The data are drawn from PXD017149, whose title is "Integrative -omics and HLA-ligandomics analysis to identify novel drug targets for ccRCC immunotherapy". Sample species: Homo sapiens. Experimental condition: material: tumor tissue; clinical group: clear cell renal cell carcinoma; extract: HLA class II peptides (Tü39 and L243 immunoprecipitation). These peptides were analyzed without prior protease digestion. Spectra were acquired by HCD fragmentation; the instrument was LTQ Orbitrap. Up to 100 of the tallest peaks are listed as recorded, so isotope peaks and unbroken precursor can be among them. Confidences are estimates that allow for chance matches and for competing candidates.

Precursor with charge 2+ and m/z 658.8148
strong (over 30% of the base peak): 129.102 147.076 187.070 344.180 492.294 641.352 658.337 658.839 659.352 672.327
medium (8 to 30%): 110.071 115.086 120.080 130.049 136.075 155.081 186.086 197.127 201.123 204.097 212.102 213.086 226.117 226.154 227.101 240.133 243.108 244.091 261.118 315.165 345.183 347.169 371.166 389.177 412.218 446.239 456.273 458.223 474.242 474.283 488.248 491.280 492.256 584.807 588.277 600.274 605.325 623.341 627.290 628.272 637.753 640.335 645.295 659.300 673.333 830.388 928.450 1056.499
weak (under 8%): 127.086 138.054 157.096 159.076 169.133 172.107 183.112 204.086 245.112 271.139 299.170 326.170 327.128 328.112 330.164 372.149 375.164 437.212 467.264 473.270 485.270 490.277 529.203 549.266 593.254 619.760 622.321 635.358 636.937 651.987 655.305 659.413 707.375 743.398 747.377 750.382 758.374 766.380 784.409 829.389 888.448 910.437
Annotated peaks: 147.076 -> y1 +Q, 204.097 -> y2 +G, 261.118 -> y3 +G, 389.177 -> y4 +Q, 488.248 -> y5 +V, 672.327 -> y7 +PS, 155.081 -> b2 +GP, 212.102 -> b3 +G, 375.164 -> b4 +Y, 645.295 -> b7 +VGN, 829.389 -> b9 +PS, 928.450 -> b10 +V, 1056.499 -> b11 +Q, 130.049 -> y1-NH3, 186.086 -> y2-H2O, 187.070 -> y2-NH3, 243.108 -> y3-H2O, 244.091 -> y3-NH3, 371.166 -> y4-H2O, 372.149 -> y4-NH3, 655.305 -> y7-NH3, 627.290 -> b7-H2O, 628.272 -> b7-NH3, 910.437 -> b10-H2O, 127.086 -> a2, 347.169 -> a4, 271.139 -> int(VGN), 315.165 -> int(SVQ), 412.218 -> int(PSVQ), 588.277 -> int(PGYVGN), 136.075 -> immonium Y, 673.333 -> y7 isotope
Leading candidate: GPGYVGNPSVQGGQ
Certainty: 99%
Alternatives: n/a
PTMs: none
Formula: C56H85N17O20
Calculated mass: 1315.6157 Da
Precursor mass error: -0.5 ppm
Intensity explained: 32%
Source protein: Basement membrane-specific heparan sulfate proteoglycan core protein (HSPG2, P98160)
Residues: 1654-1667
Residues whose order the peaks leave open: G1-P2, V5-N7, P8-S9